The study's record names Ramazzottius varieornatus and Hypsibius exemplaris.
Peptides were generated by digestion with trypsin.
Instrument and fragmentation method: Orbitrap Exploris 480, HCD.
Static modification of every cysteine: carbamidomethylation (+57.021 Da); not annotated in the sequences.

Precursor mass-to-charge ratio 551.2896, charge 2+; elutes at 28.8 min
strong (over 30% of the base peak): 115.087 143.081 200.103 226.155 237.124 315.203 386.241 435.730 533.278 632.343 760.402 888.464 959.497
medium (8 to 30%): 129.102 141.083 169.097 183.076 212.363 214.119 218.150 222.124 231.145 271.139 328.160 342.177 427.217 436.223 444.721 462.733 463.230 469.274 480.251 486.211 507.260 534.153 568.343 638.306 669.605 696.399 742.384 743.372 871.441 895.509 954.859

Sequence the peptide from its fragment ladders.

At charge 2+, a precursor m/z of 551.2896 gives a neutral mass of 1100.565 Da.

Starting from water plus a proton (19.018), the y series reads from the C-terminus:
y2 218.150: +199.132 = a gap that fits A + K (order open)
y3 315.203: +97.053 = P
y4 386.241: +71.038 = A
y5 533.278: +147.037 = M(+15.99)
y6 632.343: +99.065 = V
y7 760.402: +128.059 = Q
y8 888.464: +128.062 = Q
y9 959.497: +71.033 = A
Interval from the last y ion to the full peptide (MH+): 142.07 = possibly A + A

b series | from N-terminus | start H+ (1.007):
b2 143.081: +142.074 = possibly A + A
b3 214.119: +71.038 = A
b4 342.177: +128.058 = Q

These steps get as far as [142.074 Da]AQQVM[Oxidation]AP[199.132 Da], leaving the gaps open.

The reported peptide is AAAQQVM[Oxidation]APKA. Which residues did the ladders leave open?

AA weighs 142.074, for the gap of 142.074.
KA weighs 199.132, for the gap of 199.132.
Calculated mass 1100.565 Da; observed 1100.565 Da.

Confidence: 99%
Ions assigned: 218.15 y2 | 315.20 y3 | 386.24 y4 | 533.28 y5 | 632.34 y6 | 760.40 y7 | 888.46 y8 | 959.50 y9 | 480.25 y9 2+ | 143.08 b2 | 214.12 b3 | 342.18 b4 | 469.27 y5-CH4SO | 568.34 y6-CH4SO | 743.37 y7-NH3 | 871.44 y8-NH3 | 436.22 y8-NH3 2+ | 507.26 y10-NH3 2+ | 115.09 a2 | 169.10 int(AP) | 200.10 int(AQ) | 226.16 int(PK) | 271.14 int(AAQ) | 328.16 int(AQQ)